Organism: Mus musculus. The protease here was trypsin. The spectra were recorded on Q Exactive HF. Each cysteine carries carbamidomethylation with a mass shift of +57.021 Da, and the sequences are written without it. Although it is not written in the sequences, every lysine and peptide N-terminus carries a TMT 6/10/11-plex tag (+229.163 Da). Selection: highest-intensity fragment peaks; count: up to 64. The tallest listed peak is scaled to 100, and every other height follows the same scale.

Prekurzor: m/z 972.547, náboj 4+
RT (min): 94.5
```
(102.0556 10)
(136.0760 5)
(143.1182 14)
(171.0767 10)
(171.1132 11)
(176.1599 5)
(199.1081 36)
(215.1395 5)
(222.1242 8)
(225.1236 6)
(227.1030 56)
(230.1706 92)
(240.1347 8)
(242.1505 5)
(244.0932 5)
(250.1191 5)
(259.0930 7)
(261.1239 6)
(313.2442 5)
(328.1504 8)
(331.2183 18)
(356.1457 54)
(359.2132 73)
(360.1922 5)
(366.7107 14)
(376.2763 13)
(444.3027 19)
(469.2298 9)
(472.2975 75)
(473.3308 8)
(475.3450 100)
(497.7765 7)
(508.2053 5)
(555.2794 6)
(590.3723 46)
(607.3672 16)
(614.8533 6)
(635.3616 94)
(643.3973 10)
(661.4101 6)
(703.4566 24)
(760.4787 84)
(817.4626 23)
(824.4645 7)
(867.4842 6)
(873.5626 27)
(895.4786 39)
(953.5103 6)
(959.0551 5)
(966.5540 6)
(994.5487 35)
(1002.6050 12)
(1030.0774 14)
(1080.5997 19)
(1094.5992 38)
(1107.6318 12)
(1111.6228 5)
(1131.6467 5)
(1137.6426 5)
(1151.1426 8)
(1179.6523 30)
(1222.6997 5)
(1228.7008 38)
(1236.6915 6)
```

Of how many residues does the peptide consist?
30 amino acid residues.

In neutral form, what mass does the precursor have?
The value is 3886.159 Da, the product of (m/z − 1.00728) and 4.

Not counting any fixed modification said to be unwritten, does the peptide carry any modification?
No, none.

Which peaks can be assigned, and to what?
y2 at 475.3450, b3 at 635.3616, cleaved tag at 230.1706, y5 at 760.4787, b2 at 472.2975, b1 at 359.2132, int PE at 227.1030, int PEE at 356.1457, y3 at 590.3723, b5 at 895.4786, y9 at 1228.7008, b16(2+) at 1094.5992, int PT at 199.1081, b6 at 994.5487, b18(2+) at 1179.6523, y6 at 873.5626, y4 at 703.4566, b11(2+) at 817.4626, a2 at 444.3027, a1 at 331.2183, a3 at 607.3672, b15(2+) at 1030.0774, int LG-28 at 143.1182, y7 at 1002.6050, b7 at 1107.6318, int LG at 171.1132, Imm-E at 102.0556, int GLDK at 643.3973, int PEEL at 469.2298, b17(2+) at 1151.1426, int TPE at 328.1504, int EE at 259.0930, y9(2+) at 614.8533, a5 at 867.4842, a6 at 966.5540, int YP at 261.1239, int PTLNE at 555.2794, int IQ at 242.1505, int TL at 215.1395, int NE at 244.0932, Imm-Y at 136.0760, y8 at 1131.6467, int PYV at 360.1922

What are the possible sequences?
EIYPYVIQELRPTLNELGISTPEELGLDKV
Match confidence: firm

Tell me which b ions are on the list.
b1, b2, b3, b5, b6, b7, b11, b15, b16, b17 and b18.

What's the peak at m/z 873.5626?
Peak at m/z 873.5626, assigned y6: the last 6 residues (LGLDKV), charge 1+.

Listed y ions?
y2, y3, y4, y5, y6, y7, y8 and y9.

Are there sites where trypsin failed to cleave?
It contains 1, located after K29.